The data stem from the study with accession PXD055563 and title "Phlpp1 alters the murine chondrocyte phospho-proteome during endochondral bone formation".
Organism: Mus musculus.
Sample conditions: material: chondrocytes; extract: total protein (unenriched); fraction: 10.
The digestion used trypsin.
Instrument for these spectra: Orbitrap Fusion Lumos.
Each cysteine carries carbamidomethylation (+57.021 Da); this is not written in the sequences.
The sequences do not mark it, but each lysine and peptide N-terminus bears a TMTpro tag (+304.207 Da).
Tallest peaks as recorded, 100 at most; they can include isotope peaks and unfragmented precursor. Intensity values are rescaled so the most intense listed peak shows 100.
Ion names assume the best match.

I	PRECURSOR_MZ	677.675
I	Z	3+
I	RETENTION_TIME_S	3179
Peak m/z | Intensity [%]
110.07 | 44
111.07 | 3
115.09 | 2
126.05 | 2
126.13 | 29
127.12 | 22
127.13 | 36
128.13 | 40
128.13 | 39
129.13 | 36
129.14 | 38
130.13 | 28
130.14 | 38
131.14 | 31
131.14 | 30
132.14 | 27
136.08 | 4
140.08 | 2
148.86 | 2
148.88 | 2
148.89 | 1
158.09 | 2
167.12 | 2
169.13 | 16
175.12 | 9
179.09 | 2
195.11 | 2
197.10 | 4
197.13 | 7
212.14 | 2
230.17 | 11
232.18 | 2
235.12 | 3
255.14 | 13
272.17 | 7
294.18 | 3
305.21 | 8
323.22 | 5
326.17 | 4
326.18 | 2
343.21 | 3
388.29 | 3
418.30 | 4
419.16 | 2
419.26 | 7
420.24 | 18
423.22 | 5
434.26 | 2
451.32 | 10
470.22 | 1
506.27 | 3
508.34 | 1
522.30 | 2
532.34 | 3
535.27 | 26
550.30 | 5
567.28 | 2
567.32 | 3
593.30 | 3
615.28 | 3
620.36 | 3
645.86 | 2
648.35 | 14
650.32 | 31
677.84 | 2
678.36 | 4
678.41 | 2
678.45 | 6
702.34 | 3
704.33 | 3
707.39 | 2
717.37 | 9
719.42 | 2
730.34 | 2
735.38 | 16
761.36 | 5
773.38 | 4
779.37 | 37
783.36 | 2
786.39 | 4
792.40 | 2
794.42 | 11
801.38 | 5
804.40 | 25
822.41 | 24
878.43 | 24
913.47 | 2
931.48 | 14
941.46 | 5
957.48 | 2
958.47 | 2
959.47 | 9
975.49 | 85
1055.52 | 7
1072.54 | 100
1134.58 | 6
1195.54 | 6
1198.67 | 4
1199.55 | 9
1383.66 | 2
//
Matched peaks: 175.12 [y1+ +R], 272.17 [y2+ +P], 343.21 [y3+ +A], 506.27 [y4+ +Y], 593.30 [y5+ +S], 650.32 [y6+ +G], 779.37 [y7+ +E], 878.43 [y8+ +V], 975.49 [y9+ +P], 1072.54 [y10+ +P], 1383.66 [y13+ +SSH], 420.24 [b1+ +N[+0.9840]], 535.27 [b2+ +D], 648.35 [b3+ +I], 735.38 [b4+ +S], 822.41 [b5+ +S], 959.47 [b6+ +H], 158.09 [y1-NH3+], 255.14 [y2-NH3+], 326.18 [y3-NH3+], 761.36 [y7-H2O+], 957.48 [y9-H2O+], 1055.52 [y10-NH3+], 717.37 [b4-H2O+], 804.40 [b5-H2O+], 941.46 [b6-H2O+], 620.36 [a3+], 707.39 [a4+], 794.42 [a5+], 931.48 [a6+], 167.12 [int PP-CO], 169.13 [int PV-CO], 195.11 [int PP], 197.13 [int PV], 235.12 [int HP], 294.18 [int PPV], 326.17 [int PVE], 423.22 [int PPVE], 470.22 [int PVEGS], 567.28 [int PPVEGS], 110.07 [imm(H)], 136.08 [imm(Y)], 305.21 [whole tag], 126.13 [tag reporter], 127.12 [tag reporter], 127.13 [tag reporter], 128.13 [tag reporter], 128.13 [tag reporter], 129.13 [tag reporter], 129.14 [tag reporter], 130.13 [tag reporter], 130.14 [tag reporter], 131.14 [tag reporter], 131.14 [tag reporter], 132.14 [tag reporter], 111.07 [imm(H) 13C]
Candidate sequences:
  N[+0.9840]DISSHPPVEGSYAPR (very high)
Modified residues: deamidation on N1; Intensity explained: 87%; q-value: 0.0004; Protein match: Staphylococcal nuclease domain-containing protein 1 (Snd1, Q78PY7); Location: 716-731; Measured neutral mass: 2030.003 Da; Order taken from the database: none